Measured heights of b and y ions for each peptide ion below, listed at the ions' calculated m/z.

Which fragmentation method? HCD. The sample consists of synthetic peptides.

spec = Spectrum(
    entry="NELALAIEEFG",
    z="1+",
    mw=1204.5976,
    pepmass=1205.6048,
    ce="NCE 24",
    peak_list=[(428.214, 30, "b(4)"), (541.298, 40, "b(5)"), (612.335, 100, "b(6)"), (725.419, 94, "b(7)"), (778.398, 20, "y(7)"), (854.462, 60, "b(8)"), (983.504, 88, "b(9)"), (1130.573, 53, "b(10)")]
)

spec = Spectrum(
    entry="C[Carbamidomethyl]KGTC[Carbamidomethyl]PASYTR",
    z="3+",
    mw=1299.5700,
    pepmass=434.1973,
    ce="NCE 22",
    peak_list=[(175.119, 11, "y(1)"), (276.167, 3, "y(2)"), (304.120, 24, "b(5)^2"), (347.680, 60, "y(6)^2"), (352.646, 30, "b(6)^2"), (388.165, 20, "b(7)^2"), (431.681, 8, "b(8)^2"), (439.230, 18, "y(3)"), (447.202, 4, "b(4)"), (526.262, 100, "y(4)"), (597.299, 18, "y(5)"), (607.233, 38, "b(5)"), (694.352, 53, "y(6)")]
)

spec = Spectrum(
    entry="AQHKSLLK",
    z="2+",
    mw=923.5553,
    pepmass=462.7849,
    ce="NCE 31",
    peak_list=[(147.113, 67, "y(1)"), (200.103, 36, "b(2)"), (260.197, 21, "y(2)"), (333.190, 6, "b(6)^2"), (337.162, 28, "b(3)"), (363.237, 82, "y(6)^2"), (373.281, 6, "y(3)"), (389.732, 6, "b(7)^2"), (427.266, 7, "y(7)^2"), (460.313, 39, "y(4)"), (465.257, 11, "b(4)"), (552.289, 10, "b(5)"), (588.408, 48, "y(5)"), (665.373, 19, "b(6)"), (725.467, 100, "y(6)"), (778.457, 20, "b(7)"), (853.525, 1, "y(7)")]
)

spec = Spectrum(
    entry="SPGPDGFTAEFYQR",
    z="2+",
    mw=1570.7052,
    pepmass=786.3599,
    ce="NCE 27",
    peak_list=[(175.119, 10, "y(1)"), (185.092, 21, "b(2)"), (242.114, 11, "b(3)"), (303.178, 7, "y(2)"), (339.166, 2, "b(4)"), (454.193, 16, "b(5)"), (466.241, 12, "y(3)"), (511.215, 4, "b(6)"), (613.309, 26, "y(4)"), (658.283, 7, "b(7)"), (665.807, 51, "y(11)^2"), (694.318, 58, "y(12)^2"), (742.352, 25, "y(5)"), (742.844, 100, "y(13)^2"), (759.331, 5, "b(8)"), (813.389, 38, "y(6)"), (830.368, 2, "b(9)"), (914.437, 73, "y(7)"), (959.411, 4, "b(10)"), (1061.505, 21, "y(8)"), (1106.479, 3, "b(11)"), (1118.526, 52, "y(9)"), (1233.553, 17, "y(10)"), (1269.542, 2, "b(12)"), (1330.606, 21, "y(11)"), (1387.628, 51, "y(12)"), (1397.601, 1, "b(13)"), (1484.680, 1, "y(13)")]
)

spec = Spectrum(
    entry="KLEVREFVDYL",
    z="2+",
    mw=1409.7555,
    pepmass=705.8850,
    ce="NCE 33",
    peak_list=[(132.102, 27, "y(1)"), (242.186, 16, "b(2)"), (295.165, 57, "y(2)"), (371.229, 8, "b(3)"), (378.224, 3, "b(6)^2"), (410.192, 2, "y(3)"), (451.758, 13, "b(7)^2"), (470.297, 3, "b(4)"), (501.293, 16, "b(8)^2"), (509.261, 1, "y(4)"), (558.806, 100, "b(9)^2"), (640.338, 17, "b(10)^2"), (656.329, 1, "y(5)"), (755.441, 5, "b(6)"), (902.509, 12, "b(7)"), (941.473, 5, "y(7)"), (1001.578, 15, "b(8)"), (1040.541, 12, "y(8)"), (1116.605, 55, "b(9)"), (1169.584, 32, "y(9)"), (1279.668, 3, "b(10)"), (1282.668, 13, "y(10)")]
)

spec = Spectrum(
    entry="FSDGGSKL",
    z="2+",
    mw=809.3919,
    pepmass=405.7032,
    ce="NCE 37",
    peak_list=[(132.102, 22, "y(1)"), (235.108, 19, "b(2)"), (260.197, 100, "y(2)"), (347.229, 25, "y(3)"), (404.250, 21, "y(4)"), (461.272, 85, "y(5)"), (576.299, 39, "y(6)"), (663.331, 49, "y(7)")]
)

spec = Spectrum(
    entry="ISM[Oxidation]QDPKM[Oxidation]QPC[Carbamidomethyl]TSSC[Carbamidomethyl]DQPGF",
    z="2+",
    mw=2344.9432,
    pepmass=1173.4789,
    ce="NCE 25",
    peak_list=[(223.108, 4, "y(2)"), (320.160, 96, "y(3)"), (348.159, 4, "b(3)"), (448.219, 17, "y(4)"), (591.244, 80, "b(5)"), (723.277, 4, "y(6)"), (810.309, 5, "y(7)"), (878.360, 23, "y(15)^2"), (897.341, 6, "y(8)"), (949.873, 11, "b(16)^2"), (963.427, 7, "b(8)"), (999.903, 8, "y(17)^2"), (1013.902, 100, "b(17)^2"), (1073.421, 15, "y(18)^2"), (1090.939, 14, "b(19)^2"), (1091.486, 45, "b(9)"), (1255.472, 26, "y(11)")]
)

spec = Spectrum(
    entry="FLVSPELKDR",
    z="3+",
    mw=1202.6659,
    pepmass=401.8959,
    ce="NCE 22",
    peak_list=[(175.119, 2, "y(1)"), (209.624, 1, "y(3)^2"), (261.160, 19, "b(2)"), (266.166, 4, "y(4)^2"), (290.146, 1, "y(2)"), (330.687, 1, "y(5)^2"), (360.228, 1, "b(3)"), (379.214, 76, "y(6)^2"), (418.241, 2, "y(3)"), (422.730, 45, "y(7)^2"), (447.260, 1, "b(4)"), (472.264, 100, "y(8)^2"), (528.806, 22, "y(9)^2"), (531.325, 3, "y(4)"), (544.313, 1, "b(5)"), (660.367, 1, "y(5)"), (673.356, 1, "b(6)"), (757.420, 10, "y(6)"), (844.452, 3, "y(7)"), (943.521, 1, "y(8)")]
)